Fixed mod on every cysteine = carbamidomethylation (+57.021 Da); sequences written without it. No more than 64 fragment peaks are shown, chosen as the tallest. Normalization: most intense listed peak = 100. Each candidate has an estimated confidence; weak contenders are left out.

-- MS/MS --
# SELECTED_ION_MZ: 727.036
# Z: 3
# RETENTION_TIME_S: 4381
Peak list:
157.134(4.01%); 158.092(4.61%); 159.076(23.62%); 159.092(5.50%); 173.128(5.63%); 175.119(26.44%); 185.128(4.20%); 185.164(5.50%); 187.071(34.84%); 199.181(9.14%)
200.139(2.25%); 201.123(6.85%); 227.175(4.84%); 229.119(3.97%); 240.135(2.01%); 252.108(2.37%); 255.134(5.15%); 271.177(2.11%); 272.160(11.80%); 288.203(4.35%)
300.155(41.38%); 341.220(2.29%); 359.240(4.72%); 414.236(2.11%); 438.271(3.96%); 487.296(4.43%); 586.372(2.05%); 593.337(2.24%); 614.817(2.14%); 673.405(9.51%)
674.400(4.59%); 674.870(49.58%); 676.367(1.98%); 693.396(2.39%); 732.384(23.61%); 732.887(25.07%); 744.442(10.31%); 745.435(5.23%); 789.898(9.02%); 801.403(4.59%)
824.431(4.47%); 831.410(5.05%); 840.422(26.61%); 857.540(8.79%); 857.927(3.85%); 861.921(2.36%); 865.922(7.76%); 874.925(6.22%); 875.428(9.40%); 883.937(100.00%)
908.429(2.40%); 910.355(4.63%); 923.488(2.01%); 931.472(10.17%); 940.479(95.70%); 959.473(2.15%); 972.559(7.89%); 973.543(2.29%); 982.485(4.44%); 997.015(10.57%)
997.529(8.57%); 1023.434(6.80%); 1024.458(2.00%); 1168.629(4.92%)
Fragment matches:
883.937: y16^2
940.479: y17^2
674.870: y12^2
300.155: b3
187.071: b2
840.422: y15^2
175.119: y1
732.887: y13^2 isotope
159.076: a2
732.384: y13^2
272.160: a3
997.015: y18^2
744.442: y7
931.472: y17-18^2
673.405: y6
875.428: y16-17^2
199.181: int(IL-28)
789.898: y14^2
201.123: int(LS)
874.925: y16-18^2
173.128: int(LS-28)
831.410: y15-18^2
227.175: int(IL)
359.240: y3
158.092: y1-17
487.296: y4
288.203: y2
185.128: int(AI)
157.134: int(AI-28)
229.119: int(DL)
593.337: y11^2
271.177: y2-17
586.372: y5
Top candidate: DAILSTDDYGRDLASVQALR (secure, 99%)
Modified residues: none
Monoisotopic mass: 2178.0917 Da
Bond coverage: 15 of 19
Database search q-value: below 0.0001
Protein match: Uncharacterized protein (DPMN_194383, A0A9D3Y057)
Protein positions: 158-177
Species: Dreissena polymorpha
Measured neutral mass: 2178.086 Da
Residues the ladder does not order: D1-A2, G10-L13

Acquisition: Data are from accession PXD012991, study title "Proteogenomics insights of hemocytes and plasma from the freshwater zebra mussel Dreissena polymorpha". This sample is of Dreissena polymorpha origin. Proteins were subjected to digestion with trypsin. Mass spectrometer: Q Exactive.